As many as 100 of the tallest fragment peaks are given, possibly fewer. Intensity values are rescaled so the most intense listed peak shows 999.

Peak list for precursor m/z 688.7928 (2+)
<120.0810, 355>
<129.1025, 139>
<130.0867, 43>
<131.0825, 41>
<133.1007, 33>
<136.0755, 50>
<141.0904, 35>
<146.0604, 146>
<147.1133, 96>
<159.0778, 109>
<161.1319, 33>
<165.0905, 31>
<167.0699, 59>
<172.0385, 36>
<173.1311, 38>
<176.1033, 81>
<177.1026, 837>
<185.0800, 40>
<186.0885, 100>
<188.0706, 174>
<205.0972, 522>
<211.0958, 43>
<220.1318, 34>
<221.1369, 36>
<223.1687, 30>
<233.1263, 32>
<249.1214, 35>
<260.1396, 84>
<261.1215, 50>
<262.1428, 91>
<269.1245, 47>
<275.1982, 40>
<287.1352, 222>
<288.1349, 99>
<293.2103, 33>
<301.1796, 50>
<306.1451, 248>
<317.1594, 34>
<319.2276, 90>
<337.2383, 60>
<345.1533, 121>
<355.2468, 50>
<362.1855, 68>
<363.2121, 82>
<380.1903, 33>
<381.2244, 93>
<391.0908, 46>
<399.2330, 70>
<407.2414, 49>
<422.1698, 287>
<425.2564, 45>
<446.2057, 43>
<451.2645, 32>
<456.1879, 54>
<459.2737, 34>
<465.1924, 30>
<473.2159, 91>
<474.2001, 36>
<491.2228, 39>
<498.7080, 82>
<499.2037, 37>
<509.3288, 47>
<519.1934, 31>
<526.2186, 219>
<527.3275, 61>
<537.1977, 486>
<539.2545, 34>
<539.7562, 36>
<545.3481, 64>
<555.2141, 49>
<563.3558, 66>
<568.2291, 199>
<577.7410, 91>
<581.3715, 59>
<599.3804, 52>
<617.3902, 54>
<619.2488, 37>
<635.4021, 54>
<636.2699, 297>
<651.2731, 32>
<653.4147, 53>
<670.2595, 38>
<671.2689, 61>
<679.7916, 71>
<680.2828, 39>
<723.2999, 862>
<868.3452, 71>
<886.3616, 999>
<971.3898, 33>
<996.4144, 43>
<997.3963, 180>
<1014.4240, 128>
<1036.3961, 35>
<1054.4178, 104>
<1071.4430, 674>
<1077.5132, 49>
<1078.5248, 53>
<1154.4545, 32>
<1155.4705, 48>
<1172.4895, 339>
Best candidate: GFTGQYSVDC(cam)DK - 99%
Precursor error: -0.3 ppm
Protein: saccharopepsin (AO090003000693, Q2UKS5)
Protein's organism: Aspergillus oryzae
Interpreted peaks:
mz,ion
886.3616,y7
723.2999,y6
177.1026,a2
1071.4430,y9
205.0972,b2
537.1977,y4
120.0810,immonium F
1172.4895,y10
636.2699,y5
422.1698,y3
306.1451,b3
287.1352,internal TGQ
997.3963,y8-NH3
129.1025,y1-H2O
1014.4240,y8
345.1533,b4-H2O
159.0778,internal TG
1054.4178,y9-NH3
186.0885,internal GQ
288.1349,b3-H2O
147.1133,y1
262.1428,y2
473.2159,b5-H2O
577.7410,y10-H2O^2+
498.7080,y8-H2O^2+
679.7916,parent-H2O^2+
868.3452,y7-H2O
136.0755,immonium Y
1155.4705,y10-NH3
269.1245,internal TGQ-H2O
391.0908,internal DC(cam)D
130.0867,y1-NH3
996.4144,y8-H2O
131.0825,internal TG-CO
680.2828,parent-NH3^2+
491.2228,b5
499.2037,y8-NH3^2+
474.2001,b5-NH3
249.1214,internal FT
651.2731,y11-H2O^2+
519.1934,y4-H2O

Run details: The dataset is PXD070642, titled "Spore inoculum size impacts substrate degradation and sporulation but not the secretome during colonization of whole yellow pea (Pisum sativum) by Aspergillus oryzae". The study covers Lathyrus oleraceus and Aspergillus oryzae RIB40. Conditions of this sample: material: aqueous extract of colonized pea; time: 7 days; medium: whole yellow pea (solid-state fermentation). Digestion was done with trypsin. Data acquired on Orbitrap Exploris 480.